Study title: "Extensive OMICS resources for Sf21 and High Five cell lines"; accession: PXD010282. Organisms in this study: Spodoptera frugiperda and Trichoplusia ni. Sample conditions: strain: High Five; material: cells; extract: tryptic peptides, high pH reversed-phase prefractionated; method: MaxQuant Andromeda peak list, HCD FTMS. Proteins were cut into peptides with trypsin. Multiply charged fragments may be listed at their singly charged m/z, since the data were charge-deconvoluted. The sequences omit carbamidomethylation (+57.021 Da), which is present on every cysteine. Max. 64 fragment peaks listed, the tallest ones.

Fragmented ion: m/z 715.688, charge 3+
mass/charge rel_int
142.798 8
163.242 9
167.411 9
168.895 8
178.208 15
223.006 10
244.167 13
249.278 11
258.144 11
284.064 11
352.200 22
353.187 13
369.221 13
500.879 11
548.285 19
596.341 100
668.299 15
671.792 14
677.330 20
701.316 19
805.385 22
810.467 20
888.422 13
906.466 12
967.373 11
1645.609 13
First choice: RYIDEQTEDNATLPSPAPK - 90%
Calculated monoisotopic mass: 2144.0386 Da; Explained intensity: 51%; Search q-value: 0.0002; Neutral mass: 2144.042 Da; Residues the ladder does not order: R1-D4, T7-A11, T12-L13, P14-A17, P18-K19
Peak annotations:
y2 244.17
b4 548.29
y6 596.34
b11^2+ 668.30
b5 677.33
b6 805.39
y8 810.47
b7-H2O 888.42